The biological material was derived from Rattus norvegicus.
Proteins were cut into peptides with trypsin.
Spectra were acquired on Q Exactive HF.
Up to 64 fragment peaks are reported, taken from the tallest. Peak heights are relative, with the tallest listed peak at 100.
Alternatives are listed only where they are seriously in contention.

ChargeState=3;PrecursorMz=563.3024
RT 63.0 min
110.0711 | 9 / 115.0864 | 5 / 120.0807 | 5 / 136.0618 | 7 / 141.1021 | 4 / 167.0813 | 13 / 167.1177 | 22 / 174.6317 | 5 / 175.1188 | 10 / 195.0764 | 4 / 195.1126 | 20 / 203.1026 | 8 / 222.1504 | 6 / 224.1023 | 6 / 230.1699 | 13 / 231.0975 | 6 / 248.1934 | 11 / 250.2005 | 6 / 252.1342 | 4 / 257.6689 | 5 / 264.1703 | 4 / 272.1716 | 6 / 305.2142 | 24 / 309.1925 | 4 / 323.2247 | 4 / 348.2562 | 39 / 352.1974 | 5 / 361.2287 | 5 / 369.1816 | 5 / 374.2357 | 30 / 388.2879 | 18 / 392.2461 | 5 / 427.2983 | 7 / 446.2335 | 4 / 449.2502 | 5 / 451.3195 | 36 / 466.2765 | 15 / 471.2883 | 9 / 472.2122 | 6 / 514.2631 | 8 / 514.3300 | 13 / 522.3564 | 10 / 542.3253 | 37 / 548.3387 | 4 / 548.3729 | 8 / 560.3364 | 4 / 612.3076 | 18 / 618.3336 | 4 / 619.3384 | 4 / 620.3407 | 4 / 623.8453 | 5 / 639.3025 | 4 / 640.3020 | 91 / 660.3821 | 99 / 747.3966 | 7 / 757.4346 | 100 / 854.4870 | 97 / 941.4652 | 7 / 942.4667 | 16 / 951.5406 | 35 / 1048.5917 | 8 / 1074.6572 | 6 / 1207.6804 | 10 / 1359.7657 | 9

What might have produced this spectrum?
- [TMTpro]-S[Phospho]PAPPPPPPPPPR | near certain

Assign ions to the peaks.
int. PP-CO (167.1177); y1+ (175.1188); int. PP (195.1126); y2+ (272.1716); tag ion (305.2142); y3-NH3+ (352.1974); y4-NH3+ (449.2502); y4+ (466.2765); b2-H3PO4+ (471.2883); b1+ (472.2122); b3-H3PO4+ (542.3253); a3+ (612.3076); b3+ (640.3020); y6+ (660.3821); y7+ (757.4346); y8+ (854.4870); y9+ (951.5406); y10+ (1048.5917)